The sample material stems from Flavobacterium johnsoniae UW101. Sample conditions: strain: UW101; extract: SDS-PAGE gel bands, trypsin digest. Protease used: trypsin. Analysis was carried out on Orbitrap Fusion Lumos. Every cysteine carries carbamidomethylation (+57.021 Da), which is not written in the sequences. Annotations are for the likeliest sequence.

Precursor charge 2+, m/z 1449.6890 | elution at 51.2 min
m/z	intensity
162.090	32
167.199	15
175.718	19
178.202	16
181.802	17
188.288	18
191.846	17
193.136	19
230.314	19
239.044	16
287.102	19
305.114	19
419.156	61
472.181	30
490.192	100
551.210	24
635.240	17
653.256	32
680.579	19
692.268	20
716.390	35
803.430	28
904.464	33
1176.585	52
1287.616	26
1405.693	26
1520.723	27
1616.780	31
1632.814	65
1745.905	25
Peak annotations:
716.390	y6
803.430	y7 +S
904.464	y8 +T
1176.585	y11 +GNT
1405.693	y13 +TQ
1632.814	y15 +LN
1745.905	y16 +I
305.114	b2 +(ac)-FD
419.156	b3 +N
490.192	b4 +A
653.256	b5 +Y
1287.616	y12-NH3
287.102	b2-H2O
472.181	b4-H2O
635.240	b5-H2O
692.268	b6-H2O
162.090	a1
Sequence: (ac)-FDNAYGTNDLILNTQGNTTSNNEVLK
Match confidence: uncertain